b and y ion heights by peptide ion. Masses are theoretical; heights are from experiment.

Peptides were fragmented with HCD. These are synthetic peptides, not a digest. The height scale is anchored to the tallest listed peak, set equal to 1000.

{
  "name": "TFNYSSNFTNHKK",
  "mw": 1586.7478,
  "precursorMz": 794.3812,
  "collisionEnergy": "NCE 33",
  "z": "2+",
  "peak_list": [[147.1128, 306, "y1+"], [249.1234, 624, "b2+"], [363.1663, 646, "b3+"], [531.7700, 216, "y9++"], [670.3231, 328, "y11++"], [774.4257, 310, "y6+"], [888.4686, 280, "y7+"], [975.5007, 394, "y8+"], [1062.5327, 1000, "y9+"], [1225.5961, 506, "y10+"], [1339.6389, 375, "y11+"]]
}

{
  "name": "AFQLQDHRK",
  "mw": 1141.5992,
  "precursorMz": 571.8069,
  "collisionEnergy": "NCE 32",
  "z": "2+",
  "peak_list": [[147.1128, 74, "y1+"], [219.1128, 410, "b2+"], [303.2139, 141, "y2+"], [342.1828, 20, "y5++"], [347.1714, 639, "b3+"], [398.7249, 102, "y6++"], [440.2728, 1000, "y3+"], [460.2554, 102, "b4+"], [462.7541, 269, "y7++"], [498.7541, 64, "b8++"], [536.2883, 259, "y8++"], [555.2997, 327, "y4+"], [683.3583, 599, "y5+"], [703.3409, 20, "b6+"], [796.4424, 748, "y6+"], [840.3999, 23, "b7+"], [924.5010, 360, "y7+"], [996.5010, 26, "b8+"], [1071.5695, 18, "y8+"]]
}

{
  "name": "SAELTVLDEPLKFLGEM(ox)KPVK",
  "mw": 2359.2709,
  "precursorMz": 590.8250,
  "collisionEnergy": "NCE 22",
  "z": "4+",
  "peak_list": [[147.1128, 22, "y1+"], [159.0764, 475, "b2+"], [288.1190, 363, "b3+"], [309.6858, 21, "y5++"], [401.2031, 128, "b4+"], [468.2757, 25, "y12+++"], [502.2508, 57, "b5+"], [511.2899, 36, "y13+++"], [549.6323, 100, "y14+++"], [587.3270, 448, "y15+++"], [601.3192, 19, "b6+"], [620.3497, 398, "y16+++"], [654.0323, 831, "y17+++"], [691.7270, 622, "y18+++"], [701.9100, 93, "y12++"], [714.4033, 34, "b7+"], [734.7412, 1000, "y19+++"], [758.4202, 94, "y20+++"], [766.4313, 45, "y13++"], [804.4284, 33, "y7+"], [823.9448, 142, "y14++"], [880.4868, 217, "y15++"], [930.0210, 37, "y16++"], [980.5448, 61, "y17++"]]
}

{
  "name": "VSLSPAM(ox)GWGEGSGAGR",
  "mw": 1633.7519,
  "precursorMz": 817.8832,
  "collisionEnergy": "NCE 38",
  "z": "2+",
  "peak_list": [[175.1190, 100, "y1+"], [187.1077, 279, "b2+"], [232.1404, 92, "y2+"], [300.1918, 39, "b3+"], [303.1775, 46, "y3+"], [360.1990, 146, "y4+"], [387.2238, 79, "b4+"], [438.7016, 8, "y9++"], [447.2310, 91, "y5+"], [504.2525, 558, "y6+"], [540.7300, 32, "y11++"], [576.2485, 12, "y12++"], [624.7750, 247, "y13++"], [633.2951, 154, "y7+"], [668.2910, 26, "y14++"], [690.3165, 937, "y8+"], [876.3959, 349, "y9+"], [933.4173, 1000, "y10+"], [1080.4528, 156, "y11+"], [1151.4899, 147, "y12+"], [1248.5426, 200, "y13+"], [1335.5746, 43, "y14+"]]
}